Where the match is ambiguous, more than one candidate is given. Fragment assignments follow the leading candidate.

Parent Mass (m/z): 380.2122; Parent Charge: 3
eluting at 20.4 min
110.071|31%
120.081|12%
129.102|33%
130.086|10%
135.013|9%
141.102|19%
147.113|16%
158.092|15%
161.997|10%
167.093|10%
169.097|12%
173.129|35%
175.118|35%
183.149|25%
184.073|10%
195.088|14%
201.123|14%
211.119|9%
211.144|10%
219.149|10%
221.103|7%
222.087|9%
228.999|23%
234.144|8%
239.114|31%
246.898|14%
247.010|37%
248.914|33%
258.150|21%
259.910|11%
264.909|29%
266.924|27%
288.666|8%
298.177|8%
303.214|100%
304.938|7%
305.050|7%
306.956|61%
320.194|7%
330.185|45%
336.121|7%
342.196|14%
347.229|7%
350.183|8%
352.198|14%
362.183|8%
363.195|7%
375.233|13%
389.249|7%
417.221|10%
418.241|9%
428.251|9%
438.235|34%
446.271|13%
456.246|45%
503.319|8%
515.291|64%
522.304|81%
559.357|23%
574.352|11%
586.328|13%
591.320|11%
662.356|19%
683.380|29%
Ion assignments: 303.214 (y2), 515.291 (y4), 456.246 (b5), 175.118 (y1), 438.235 (b5-18), 683.380 (y6), 183.149 (a2), 258.150 (y4^2), 158.092 (y1-17), 342.196 (y6^2), 586.328 (y5), 211.144 (b2), 428.251 (a5), 418.241 (y3), 298.177 (b3)
Candidate: PLSGTPAPN(+0.98)KR
ID confidence: almost certain
Alternative assignments: none
Modifications: deamidation on N9
Chemical formula: C49H83N15O16
Mass error: +0.5 ppm
Explained intensity: 33%
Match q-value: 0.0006
Residues the ladder does not order: P1-L2, G4-T5

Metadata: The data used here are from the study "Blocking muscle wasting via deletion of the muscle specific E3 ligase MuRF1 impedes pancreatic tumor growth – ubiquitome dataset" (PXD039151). This sample is of Mus musculus origin. Sample details: material: tibialis anterior muscle (pooled); extract: diGly (K-ε-GG) ubiquitin remnant peptide enrichment. The digestion used trypsin. Fragmentation by HCD; spectra measured on Orbitrap Fusion Lumos.